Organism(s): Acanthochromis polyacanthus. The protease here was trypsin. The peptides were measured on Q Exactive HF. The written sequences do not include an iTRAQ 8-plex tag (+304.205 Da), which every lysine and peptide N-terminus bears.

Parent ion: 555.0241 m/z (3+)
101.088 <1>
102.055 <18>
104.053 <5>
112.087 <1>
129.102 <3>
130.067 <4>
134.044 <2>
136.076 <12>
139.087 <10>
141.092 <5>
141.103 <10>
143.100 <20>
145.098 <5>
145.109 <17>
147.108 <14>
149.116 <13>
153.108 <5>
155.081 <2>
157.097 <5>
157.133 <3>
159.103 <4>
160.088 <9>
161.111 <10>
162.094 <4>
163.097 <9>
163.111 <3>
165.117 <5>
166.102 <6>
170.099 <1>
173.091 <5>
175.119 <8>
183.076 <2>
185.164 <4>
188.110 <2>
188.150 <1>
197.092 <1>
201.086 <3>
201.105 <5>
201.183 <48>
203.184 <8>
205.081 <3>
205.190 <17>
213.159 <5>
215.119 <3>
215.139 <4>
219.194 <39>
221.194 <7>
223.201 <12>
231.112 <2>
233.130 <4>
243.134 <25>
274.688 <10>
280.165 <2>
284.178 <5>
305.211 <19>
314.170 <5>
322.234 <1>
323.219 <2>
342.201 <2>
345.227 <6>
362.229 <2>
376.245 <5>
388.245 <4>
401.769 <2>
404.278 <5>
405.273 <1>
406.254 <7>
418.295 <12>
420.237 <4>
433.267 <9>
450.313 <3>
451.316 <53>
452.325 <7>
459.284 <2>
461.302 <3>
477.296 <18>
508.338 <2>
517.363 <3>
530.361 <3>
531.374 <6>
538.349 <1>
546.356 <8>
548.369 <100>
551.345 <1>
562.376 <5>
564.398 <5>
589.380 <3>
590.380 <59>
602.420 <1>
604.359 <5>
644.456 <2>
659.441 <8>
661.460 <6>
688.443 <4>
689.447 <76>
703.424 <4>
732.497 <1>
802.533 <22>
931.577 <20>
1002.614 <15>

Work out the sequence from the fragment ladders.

The precursor sits at m/z 555.0241 with charge 3+, so the neutral mass is 1662.050 Da.

The y ions, taken from the C-terminus, build up from water plus a proton (19.018):
y1 451.316: +432.298 = K(+304.21)
y2 548.369: +97.053 = P
y3 661.460: +113.091 = L/I
y4 732.497: +71.037 = A
Step from the last y ion to MH+: 930.56 = an unassigned stretch

With a proton (1.007) as the starting point, the b ladder from the N-terminus reads:
b1 406.254: +405.247 = T with the terminal +304.21
b2 477.296: +71.042 = A
b3 590.380: +113.084 = L/I
b4 689.447: +99.067 = V
b5 802.533: +113.086 = L/I
b6 931.577: +129.044 = E
b7 1002.614: +71.037 = A
Taking water and the last b ion from MH+ leaves 642.43 = an unassigned stretch

TALVLEALPK matches; calculated mass 1662.054 Da. The steps do not tell L from I, so the letters chosen there are not shown by the ladders.

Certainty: firm
What each peak is: {"102.055": "imm(E)", "173.091": "int(EA-CO)", "183.076": "int(EA-H2O)", "185.164": "int(LV-CO)", "201.086": "int(EA)", "213.159": "int(LV)", "215.139": "int(LE-CO)", "243.134": "int(LE)", "274.688": "y2++", "305.211": "tag ion", "314.170": "int(LEA)", "342.201": "int(VLE)", "406.254": "b1+", "451.316": "y1+", "459.284": "b2-H2O+", "477.296": "b2+", "530.361": "y2-H2O+", "548.369": "y2+", "562.376": "a3+", "590.380": "b3+", "661.460": "y3+", "689.447": "b4+", "732.497": "y4+", "802.533": "b5+", "931.577": "b6+", "1002.614": "b7+"}